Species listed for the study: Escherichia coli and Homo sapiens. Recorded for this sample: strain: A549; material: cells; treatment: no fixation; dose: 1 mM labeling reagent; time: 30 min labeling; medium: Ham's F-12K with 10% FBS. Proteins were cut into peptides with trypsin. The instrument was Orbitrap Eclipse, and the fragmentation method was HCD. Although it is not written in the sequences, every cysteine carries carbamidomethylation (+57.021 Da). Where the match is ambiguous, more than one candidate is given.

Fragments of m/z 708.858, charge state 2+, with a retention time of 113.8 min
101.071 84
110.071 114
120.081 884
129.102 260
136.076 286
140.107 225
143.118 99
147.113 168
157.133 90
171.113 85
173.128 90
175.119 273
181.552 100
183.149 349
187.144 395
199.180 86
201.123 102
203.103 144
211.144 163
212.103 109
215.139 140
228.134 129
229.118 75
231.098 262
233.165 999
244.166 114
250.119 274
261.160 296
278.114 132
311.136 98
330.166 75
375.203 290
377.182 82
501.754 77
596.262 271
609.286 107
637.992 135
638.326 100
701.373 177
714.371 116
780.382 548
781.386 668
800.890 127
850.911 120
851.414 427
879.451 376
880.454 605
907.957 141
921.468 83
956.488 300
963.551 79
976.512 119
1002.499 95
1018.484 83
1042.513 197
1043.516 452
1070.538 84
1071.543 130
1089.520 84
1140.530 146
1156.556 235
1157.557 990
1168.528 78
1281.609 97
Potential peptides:
- FINYVK[Propionyl]NCFR (confidence 0.90)
PTMs: propionylation on K6 | Theoretical neutral mass: 1415.7020 Da | Matched intensity: 33% | Cleavages seen: 6 of 9 | Stretches of unproven order: F1-I2, N7-F9
Fragment matches: 120.08 Imm-F, 136.08 Imm-Y, 175.12 y1, 233.17 a2, 261.16 b2, 375.20 b3, 377.18 internal NYV, 596.26 y4, 780.38 y5, 879.45 y6, 1042.51 y7, 1156.56 y8